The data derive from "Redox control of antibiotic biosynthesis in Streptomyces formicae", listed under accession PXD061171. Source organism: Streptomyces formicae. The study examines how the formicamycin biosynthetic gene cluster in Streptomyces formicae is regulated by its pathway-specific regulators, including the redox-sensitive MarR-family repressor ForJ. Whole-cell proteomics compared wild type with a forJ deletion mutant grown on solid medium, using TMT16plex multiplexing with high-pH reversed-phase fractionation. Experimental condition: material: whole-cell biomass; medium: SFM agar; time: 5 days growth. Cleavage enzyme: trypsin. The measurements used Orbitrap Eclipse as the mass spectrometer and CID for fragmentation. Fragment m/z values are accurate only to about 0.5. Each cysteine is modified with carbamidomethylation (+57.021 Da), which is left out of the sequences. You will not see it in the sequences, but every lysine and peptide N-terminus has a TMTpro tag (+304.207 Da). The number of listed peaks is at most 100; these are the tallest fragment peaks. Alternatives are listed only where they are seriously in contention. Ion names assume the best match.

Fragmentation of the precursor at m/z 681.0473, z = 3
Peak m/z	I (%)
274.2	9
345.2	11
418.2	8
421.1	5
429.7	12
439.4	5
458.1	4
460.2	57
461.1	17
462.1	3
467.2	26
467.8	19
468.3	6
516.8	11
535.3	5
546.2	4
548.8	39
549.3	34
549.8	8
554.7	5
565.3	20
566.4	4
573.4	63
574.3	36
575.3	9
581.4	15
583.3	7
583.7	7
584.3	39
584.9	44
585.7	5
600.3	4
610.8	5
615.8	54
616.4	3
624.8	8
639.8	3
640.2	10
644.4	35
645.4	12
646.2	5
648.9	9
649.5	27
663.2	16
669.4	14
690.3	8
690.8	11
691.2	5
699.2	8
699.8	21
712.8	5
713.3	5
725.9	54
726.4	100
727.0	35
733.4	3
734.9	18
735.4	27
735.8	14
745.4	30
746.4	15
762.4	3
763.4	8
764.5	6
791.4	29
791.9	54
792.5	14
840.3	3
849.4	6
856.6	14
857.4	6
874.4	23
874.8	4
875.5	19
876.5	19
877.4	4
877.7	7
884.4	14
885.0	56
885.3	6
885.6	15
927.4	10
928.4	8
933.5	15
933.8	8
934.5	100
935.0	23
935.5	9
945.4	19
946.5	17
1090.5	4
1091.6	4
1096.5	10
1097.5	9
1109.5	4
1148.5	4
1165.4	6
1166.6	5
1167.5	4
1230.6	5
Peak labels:
ion	m/z
y2	274.2
y3	345.2
b1	418.2
y4	460.2
y4 M+1	461.1
b7++	548.8
y10++	554.7
b2	565.3
b2 M+1	566.4
y5	573.4
y11++	583.3
b8++	584.3
y6	644.4
y6 M+1	645.4
b9++	648.9
b11-H2O++	725.9
b11++	734.9
y7	745.4
y7 M+1	746.4
b12++	791.9
y8	874.4
b14++	885.0
y9-H2O	927.4
b6	933.5
b15++	934.5
y9	945.4
y10-NH3	1091.6
b7	1096.5
b7 M+1	1097.5
y11-NH3	1148.5
Proposed peptide: LFPTLGYAETALDAVR [99%]
Mods: only the fixed ones; Chemical formula: C88[13C]7H150N20[15N]2O27; Error: -0.8 ppm; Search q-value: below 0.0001; Neutral mass: 2040.120 Da